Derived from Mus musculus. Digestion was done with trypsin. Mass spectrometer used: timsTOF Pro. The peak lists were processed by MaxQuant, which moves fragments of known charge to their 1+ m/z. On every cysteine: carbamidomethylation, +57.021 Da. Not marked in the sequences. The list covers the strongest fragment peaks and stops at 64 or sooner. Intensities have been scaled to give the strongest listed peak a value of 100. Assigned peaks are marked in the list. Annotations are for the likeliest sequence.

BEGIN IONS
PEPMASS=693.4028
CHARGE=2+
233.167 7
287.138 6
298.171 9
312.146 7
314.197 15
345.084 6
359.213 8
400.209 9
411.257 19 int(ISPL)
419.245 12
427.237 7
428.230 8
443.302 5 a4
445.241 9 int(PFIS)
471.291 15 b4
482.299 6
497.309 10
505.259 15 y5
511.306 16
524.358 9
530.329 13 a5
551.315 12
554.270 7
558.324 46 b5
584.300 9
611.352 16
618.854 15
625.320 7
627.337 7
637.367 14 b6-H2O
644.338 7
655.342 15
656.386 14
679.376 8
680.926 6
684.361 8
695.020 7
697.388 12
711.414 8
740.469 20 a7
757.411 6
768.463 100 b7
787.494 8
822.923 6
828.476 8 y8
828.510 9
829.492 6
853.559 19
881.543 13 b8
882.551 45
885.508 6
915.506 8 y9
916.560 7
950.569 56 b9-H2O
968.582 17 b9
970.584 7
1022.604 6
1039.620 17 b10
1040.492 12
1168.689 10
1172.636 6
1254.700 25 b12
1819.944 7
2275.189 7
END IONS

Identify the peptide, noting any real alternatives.
IPFISPLLSAQSI
P(correct): 99%

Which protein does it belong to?
Acrosin-binding protein (Acrbp, Q3V140), residues 399 to 411.

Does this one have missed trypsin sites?
No missed sites.

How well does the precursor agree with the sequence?
The mass error is -4.0 ppm, as the calculated m/z is 693.4056.

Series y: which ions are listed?
y5, y8 and y9.